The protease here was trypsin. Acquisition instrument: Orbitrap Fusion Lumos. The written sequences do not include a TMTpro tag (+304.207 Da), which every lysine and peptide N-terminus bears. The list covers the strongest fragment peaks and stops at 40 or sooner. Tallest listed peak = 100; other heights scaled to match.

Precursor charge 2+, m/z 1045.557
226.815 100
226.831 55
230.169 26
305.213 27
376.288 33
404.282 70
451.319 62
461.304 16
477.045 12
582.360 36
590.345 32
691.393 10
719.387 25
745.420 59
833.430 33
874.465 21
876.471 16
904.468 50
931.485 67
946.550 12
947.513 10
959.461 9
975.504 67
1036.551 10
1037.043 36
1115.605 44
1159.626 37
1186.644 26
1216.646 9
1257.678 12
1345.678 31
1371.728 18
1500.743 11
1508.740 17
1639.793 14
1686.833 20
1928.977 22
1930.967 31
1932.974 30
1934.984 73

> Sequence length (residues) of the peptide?
Peptide length = 14 residues.

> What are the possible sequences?
VGEENAAALGEYMK
Match probability: 99%

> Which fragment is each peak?
305.213 (cleaved tag), 376.288 (a1), 404.282 (b1), 451.319 (y1), 461.304 (b2), 582.360 (y2), 590.345 (b3), 691.393 (a4), 719.387 (b4), 745.420 (y3), 833.430 (b5), 874.465 (y4), 876.471 (a6), 904.468 (b6), 931.485 (y5), 947.513 (a7), 975.504 (b7), 1036.551 (precursor-H2O^2), 1037.043 (precursor-NH3^2), 1115.605 (y7), 1159.626 (b9), 1186.644 (y8), 1216.646 (b10), 1257.678 (y9), 1345.678 (b11), 1371.728 (y10), 1508.740 (b12), 1639.793 (b13), 1686.833 (y13)

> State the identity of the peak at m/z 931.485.
Peak at m/z 931.485, assigned y5: the last 5 residues (GEYMK), charge 1+.

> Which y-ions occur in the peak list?
y1, y2, y3, y4, y5, y7, y8, y9, y10 and y13.

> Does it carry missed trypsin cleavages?
The peptide contains none.

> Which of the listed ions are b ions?
b1, b2, b3, b4, b5, b6, b7, b9, b10, b11, b12 and b13.